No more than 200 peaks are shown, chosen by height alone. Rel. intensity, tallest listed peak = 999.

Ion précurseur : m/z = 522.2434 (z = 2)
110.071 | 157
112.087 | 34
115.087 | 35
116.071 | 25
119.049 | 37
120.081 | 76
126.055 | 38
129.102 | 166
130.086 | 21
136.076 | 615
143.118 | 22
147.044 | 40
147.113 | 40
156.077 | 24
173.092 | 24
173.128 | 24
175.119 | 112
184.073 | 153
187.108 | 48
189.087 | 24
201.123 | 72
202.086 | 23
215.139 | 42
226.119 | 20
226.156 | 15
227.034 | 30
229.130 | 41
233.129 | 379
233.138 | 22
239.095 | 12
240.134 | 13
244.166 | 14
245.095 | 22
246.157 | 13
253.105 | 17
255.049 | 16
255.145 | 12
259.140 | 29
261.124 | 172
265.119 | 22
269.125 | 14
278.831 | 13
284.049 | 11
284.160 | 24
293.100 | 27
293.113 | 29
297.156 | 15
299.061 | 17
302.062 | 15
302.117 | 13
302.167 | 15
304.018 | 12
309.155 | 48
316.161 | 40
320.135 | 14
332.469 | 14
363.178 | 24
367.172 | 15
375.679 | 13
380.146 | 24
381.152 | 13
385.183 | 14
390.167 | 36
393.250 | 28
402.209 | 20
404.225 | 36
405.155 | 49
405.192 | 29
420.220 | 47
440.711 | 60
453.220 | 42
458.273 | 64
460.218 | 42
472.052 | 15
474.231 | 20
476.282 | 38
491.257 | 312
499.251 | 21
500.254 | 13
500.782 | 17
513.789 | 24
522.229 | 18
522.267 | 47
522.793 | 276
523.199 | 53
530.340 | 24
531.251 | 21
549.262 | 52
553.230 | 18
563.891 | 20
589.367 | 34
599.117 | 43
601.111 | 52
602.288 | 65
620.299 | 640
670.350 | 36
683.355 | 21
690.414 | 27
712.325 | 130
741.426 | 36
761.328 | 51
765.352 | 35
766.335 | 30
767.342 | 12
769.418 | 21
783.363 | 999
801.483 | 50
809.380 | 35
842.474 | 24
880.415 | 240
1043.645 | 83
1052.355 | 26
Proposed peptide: YPYESASRA (0.99)
Modifications: none | Chemical formula: C46H66N12O16 | Theoretical neutral mass: 1042.4720 Da | Mass error: +0.3 ppm | Matched intensity: 54% | Bond coverage: 6 of 8 | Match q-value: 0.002 | From protein: Tensin-1 (TNS1, Q9HBL0) | Protein positions: 684-692 | Protein's organism: Homo sapiens
Peak labels:
246.157 → y2
404.225 → y4
491.257 → y5
620.299 → y6
783.363 → y7
880.415 → y8
440.711 → y8 2+
261.124 → b2
553.230 → b4
229.130 → y2-NH3
316.161 → y3-NH3
474.231 → y5-NH3
602.288 → y6-H2O
765.352 → y7-H2O
766.335 → y7-NH3
233.129 → a2
265.119 → internal YE-CO
293.113 → internal YE
380.146 → internal YES
390.167 → internal PYE
402.209 → internal SASR
112.087 → imm(R-NH3)
136.076 → imm(Y)
381.152 → internal YES isotope
767.342 → y7-NH3 isotope

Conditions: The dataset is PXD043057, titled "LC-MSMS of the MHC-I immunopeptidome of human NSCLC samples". Taxon: Homo sapiens. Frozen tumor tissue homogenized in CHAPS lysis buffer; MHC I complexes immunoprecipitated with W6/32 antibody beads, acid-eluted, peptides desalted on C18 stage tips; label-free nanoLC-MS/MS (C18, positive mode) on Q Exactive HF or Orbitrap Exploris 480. Recorded for this sample: material: lung tumor tissue; clinical group: non-small cell lung carcinoma; extract: MHC class I immunoprecipitation (W6/32), eluted peptides. No protease was used to prepare these peptides.